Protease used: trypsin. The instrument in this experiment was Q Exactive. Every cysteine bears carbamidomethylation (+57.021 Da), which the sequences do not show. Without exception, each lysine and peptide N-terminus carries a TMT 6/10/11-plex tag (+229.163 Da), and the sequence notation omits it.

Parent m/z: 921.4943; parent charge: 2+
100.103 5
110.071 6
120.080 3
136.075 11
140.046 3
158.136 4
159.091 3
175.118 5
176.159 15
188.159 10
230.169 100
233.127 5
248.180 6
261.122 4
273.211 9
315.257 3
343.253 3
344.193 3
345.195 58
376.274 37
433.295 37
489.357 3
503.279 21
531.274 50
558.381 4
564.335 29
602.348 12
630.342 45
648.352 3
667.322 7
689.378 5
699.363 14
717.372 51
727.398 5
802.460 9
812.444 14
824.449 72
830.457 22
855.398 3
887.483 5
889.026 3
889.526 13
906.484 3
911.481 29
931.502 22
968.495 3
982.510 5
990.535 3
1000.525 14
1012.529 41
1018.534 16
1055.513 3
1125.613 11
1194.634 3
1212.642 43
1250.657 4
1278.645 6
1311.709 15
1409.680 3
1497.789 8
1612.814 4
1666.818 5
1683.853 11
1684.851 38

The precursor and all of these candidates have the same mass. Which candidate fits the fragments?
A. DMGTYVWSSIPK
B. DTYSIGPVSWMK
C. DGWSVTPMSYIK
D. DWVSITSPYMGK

Answer: D (DWVSITSPYMGK). b and y ions matched in the spectrum: 3 for A, 3 for B, 4 for C and 20 for D.

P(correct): 0.99
Annotated peaks: 230.17 is whole tag, 824.45 is y5, 345.20 is b1, 717.37 is b4, 531.27 is b2, 630.34 is b3, 1212.64 is y9, 1012.53 is y7, 433.30 is y2, 376.27 is y1, 564.34 is y3, 911.48 is y6, 830.46 is b5, 931.50 is b6, 503.28 is a2, 1018.53 is b7, 1311.71 is y10, 699.36 is b4-H2O, 1000.53 is b7-H2O, 812.44 is b5-H2O, 602.35 is a3, 1125.61 is y8, 136.08 is Y immonium, 802.46 is a5, 1497.79 is y11, 1278.65 is b9, 689.38 is a4, 727.40 is y4, 233.13 is int PY-CO, 261.12 is int PY, 1250.66 is a9, 1409.68 is b10, 1194.63 is y9-H2O, 990.54 is a7, 159.09 is W immonium